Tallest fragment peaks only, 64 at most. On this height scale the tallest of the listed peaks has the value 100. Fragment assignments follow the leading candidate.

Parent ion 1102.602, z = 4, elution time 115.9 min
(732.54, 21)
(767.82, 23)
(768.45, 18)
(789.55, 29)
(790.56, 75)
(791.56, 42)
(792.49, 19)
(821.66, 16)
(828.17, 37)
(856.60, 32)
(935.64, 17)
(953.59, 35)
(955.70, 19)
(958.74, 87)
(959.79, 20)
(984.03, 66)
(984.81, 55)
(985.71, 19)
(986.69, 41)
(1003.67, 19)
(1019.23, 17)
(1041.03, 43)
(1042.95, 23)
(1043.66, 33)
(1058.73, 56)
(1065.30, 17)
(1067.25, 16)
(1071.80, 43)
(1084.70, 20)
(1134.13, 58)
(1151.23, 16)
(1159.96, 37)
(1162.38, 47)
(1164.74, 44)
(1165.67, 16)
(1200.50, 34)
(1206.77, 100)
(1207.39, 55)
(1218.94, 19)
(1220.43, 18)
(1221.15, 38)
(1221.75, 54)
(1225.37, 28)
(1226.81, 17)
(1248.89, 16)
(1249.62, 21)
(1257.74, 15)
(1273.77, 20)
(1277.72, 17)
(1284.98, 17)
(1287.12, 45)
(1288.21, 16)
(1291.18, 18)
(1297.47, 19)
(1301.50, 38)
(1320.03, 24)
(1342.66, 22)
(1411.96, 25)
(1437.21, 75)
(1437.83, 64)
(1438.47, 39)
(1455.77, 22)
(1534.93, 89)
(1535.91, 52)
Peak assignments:
790.56: y4
791.56: y4 M+1
935.64: y5-H2O
953.59: y5
986.69: b15++
1042.95: b16++
1071.80: b17++
1162.38: y15++
1164.74: b18++
1200.50: b7
1218.94: y16++
1221.15: b19++
1342.66: b9
1437.21: b20++
1437.83: y10
1455.77: b10
1534.93: y11
1535.91: y11 M+1
Matches:
1. (+304.21)-EEFQQYAAALQAGMEIGWLK(+304.21)PVIGSQYPLEK(+304.21), 90%
Chemical formula: C185[13C]21H319N41[15N]6O56S
Cleavages seen: 12 of 30
Source protein: Quinone oxidoreductase (CRYZ, Q08257)
Residues: 277-307
Measured neutral mass: 4406.379 Da
Order not fixed by the main ion series: E1-A7, Q11-E15, V22-Q26, P28-K31

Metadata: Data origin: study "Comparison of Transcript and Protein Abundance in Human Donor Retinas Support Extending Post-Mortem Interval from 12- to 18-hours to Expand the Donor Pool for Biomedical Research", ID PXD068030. Organism of origin: Homo sapiens. Protein digestion was performed with trypsin. Spectra from Orbitrap Eclipse, fragmentation method CID. MS2 resolution: low (0.5 m/z tolerance).